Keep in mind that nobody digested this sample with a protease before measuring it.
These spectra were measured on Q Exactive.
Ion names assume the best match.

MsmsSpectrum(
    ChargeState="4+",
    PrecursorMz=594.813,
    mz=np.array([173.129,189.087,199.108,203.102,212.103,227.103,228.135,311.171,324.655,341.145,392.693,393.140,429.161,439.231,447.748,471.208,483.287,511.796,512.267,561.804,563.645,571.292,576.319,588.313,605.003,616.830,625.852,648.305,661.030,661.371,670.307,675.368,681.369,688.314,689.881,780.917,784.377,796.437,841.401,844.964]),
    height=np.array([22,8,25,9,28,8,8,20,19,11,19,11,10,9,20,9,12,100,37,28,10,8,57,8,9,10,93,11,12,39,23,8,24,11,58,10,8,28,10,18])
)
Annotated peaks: 189.09 a2; 199.11 internal PT; 212.10 internal PN; 228.14 internal VQ; 311.17 internal PNV; 429.16 b4-H2O; 439.23 internal PNVQ; 483.29 y8 2+; 511.80 y9 2+; 563.65 y15 3+; 576.32 y10 2+; 625.85 y11 2+; 670.31 b6-H2O; 681.37 y12-NH3 2+; 688.31 b6; 689.88 y12 2+; 796.44 y14 2+; 844.96 y15 2+
Possible peptides:
  ESTEQLPNVQVEGPTPNRPRK: 90%
Modifications: none; Molecular formula: C100H166N32O35; Share of listed intensity explained: 62%; Cleavages seen: 7 of 20; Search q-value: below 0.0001; Source protein: Cytokine receptor common subunit beta (Csf2rb, P26955); Protein positions: 564-584; Taxon: Mus musculus; Precursor neutral mass: 2375.223 Da; Order not shown by the fragments: E1-L6, N8-V9, P14-K21